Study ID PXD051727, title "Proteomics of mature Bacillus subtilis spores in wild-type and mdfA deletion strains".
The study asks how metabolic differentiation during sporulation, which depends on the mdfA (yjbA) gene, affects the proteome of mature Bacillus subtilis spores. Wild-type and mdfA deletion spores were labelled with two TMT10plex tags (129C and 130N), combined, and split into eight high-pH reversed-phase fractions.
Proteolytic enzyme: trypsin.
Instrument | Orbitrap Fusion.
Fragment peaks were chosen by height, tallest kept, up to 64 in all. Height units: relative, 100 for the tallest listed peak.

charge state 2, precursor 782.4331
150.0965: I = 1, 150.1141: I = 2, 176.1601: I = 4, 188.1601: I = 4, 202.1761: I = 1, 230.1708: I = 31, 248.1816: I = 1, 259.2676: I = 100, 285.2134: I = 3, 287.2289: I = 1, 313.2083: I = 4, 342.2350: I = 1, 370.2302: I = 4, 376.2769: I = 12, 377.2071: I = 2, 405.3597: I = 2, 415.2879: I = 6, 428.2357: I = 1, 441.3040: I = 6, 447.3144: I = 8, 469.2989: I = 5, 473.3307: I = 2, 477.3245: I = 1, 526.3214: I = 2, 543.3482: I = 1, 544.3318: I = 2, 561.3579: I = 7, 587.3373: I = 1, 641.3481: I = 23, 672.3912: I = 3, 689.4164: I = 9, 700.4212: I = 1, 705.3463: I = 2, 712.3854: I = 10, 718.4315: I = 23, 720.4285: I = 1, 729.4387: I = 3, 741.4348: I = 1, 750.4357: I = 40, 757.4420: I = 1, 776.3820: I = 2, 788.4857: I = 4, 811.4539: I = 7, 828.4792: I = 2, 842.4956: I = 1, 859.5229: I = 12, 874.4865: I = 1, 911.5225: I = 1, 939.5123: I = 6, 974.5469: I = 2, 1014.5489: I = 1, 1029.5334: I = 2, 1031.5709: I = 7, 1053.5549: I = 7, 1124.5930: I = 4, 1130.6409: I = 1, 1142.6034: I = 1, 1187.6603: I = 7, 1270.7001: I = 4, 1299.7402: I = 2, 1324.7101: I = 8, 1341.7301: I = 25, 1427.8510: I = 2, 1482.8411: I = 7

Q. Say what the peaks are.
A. 376.2769 y1+ +K(+229.16) | 447.3144 y2+ +A | 561.3579 y3+ +N | 689.4164 y4+ +Q | 788.4857 y5+ +V | 859.5229 y6+ +A | 974.5469 y7+ +D | 1031.5709 y8+ +G | 1130.6409 y9+ +V | 1187.6603 y10+ +G | 377.2071 b1+ +(+229.16)-M(+15.99) | 705.3463 b5+ | 776.3820 b6+ +A | 543.3482 y3-H2O+ | 544.3318 y3-NH3+ | 672.3912 y4-NH3+ | 842.4956 y6-NH3+ | 1014.5489 y8-NH3+ | 370.2302 b2-CH4SO+ | 469.2989 b3-CH4SO+ | 526.3214 b4-CH4SO+ | 641.3481 b5-CH4SO+ | 712.3854 b6-CH4SO+ | 811.4539 b7-CH4SO+ | 939.5123 b8-CH4SO+ | 1053.5549 b9-CH4SO+ | 1124.5930 b10-CH4SO+ | 750.4357 precursor-CH4SO++ | 230.1708 cleaved tag

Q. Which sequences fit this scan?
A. (+229.16)-M(+15.99)GVGDAVQNAK(+229.16)
Assignment confidence: confident